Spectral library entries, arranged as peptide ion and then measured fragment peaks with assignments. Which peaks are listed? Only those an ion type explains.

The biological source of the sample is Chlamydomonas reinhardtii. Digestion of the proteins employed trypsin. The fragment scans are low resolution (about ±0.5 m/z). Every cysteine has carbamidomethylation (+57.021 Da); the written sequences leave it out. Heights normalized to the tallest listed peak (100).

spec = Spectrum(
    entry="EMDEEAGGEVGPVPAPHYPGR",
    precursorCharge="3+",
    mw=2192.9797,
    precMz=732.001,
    mz=[363.71, 447.89, 487.17, 524.00, 546.17, 574.32, 616.23, 623.84, 687.22, 705.39, 717.31, 745.63, 781.12, 845.65, 894.55, 895.53, 930.32, 967.83, 1147.63, 1148.66],
    abundance=[10, 42, 6, 100, 17, 65, 10, 28, 12, 10, 35, 57, 57, 26, 13, 6, 8, 22, 22, 18],
    annotation=["y6^2", "y8^2", "b4-H2O", "b10^2", "y10^2", "y11^2", "b5-H2O", "y12^2", "b6-H2O", "b6", "y14^2", "y15^2", "y16^2", "y17^2", "y8", "y8 13C", "b9-H2O", "y19^2", "y11", "y11 13C"]
)
How sure: 0.99

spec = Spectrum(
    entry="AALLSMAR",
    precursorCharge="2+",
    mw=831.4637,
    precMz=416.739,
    mz=[143.03, 175.17, 246.14, 256.07, 345.76, 369.18, 370.18, 377.14, 378.22, 407.45, 438.23, 456.25, 457.33, 464.18, 465.15, 577.26, 578.25, 587.25, 658.32, 690.37, 691.38],
    abundance=[9, 4, 11, 38, 67, 57, 10, 21, 4, 53, 5, 16, 4, 100, 20, 64, 18, 4, 3, 42, 14],
    annotation=["b2", "y1", "y2", "b3", "y6^2", "b4", "b4 13C", "y3", "y3 13C", "parent-H2O^2", "b5-H2O", "b5", "b5 13C", "y4", "y4 13C", "y5", "y5 13C", "b6", "b7", "y6", "y6 13C"]
)
How sure: 0.99

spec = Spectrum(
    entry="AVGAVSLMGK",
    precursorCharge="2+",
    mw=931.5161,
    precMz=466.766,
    mz=[143.08, 147.09, 171.08, 204.15, 228.18, 271.15, 299.16, 335.16, 370.23, 398.23, 399.22, 448.31, 457.45, 485.27, 535.33, 536.32, 598.31, 634.38, 635.36, 687.47, 688.51, 705.44, 729.38, 730.45, 745.44, 762.46, 763.42],
    abundance=[10, 3, 21, 3, 4, 6, 15, 3, 3, 13, 3, 8, 30, 2, 19, 6, 3, 26, 11, 26, 15, 3, 3, 2, 4, 100, 44],
    annotation=["a2", "y1", "b2", "y2", "b3", "a4", "b4", "y3", "a5", "b5", "b5 13C", "y4", "parent-H2O^2", "b6", "y5", "y5 13C", "b7", "y6", "y6 13C", "y7-H2O", "y7-H2O 13C", "y7", "b8", "b8 13C", "y8-NH3", "y8", "y8 13C"]
)
How sure: 0.99

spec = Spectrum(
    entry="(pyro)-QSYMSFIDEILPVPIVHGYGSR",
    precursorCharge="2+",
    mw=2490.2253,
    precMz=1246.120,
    mz=[562.20, 709.35, 775.49, 840.45, 985.64, 986.59, 1066.53, 1084.58, 1085.62, 1181.78, 1182.77, 1197.74, 1198.67, 1294.88, 1295.86, 1407.92, 1537.05, 1652.07, 1653.02],
    abundance=[7, 17, 9, 15, 49, 14, 9, 14, 8, 100, 34, 12, 8, 38, 17, 13, 9, 13, 10],
    annotation=["b5-H2O", "b6-H2O", "y7", "b7", "y9", "y9 13C", "b9-H2O", "b9", "b9 13C", "y11", "y11 13C", "b10", "b10 13C", "y12", "y12 13C", "y13", "y14", "y15", "y15 13C"]
)
How sure: 0.99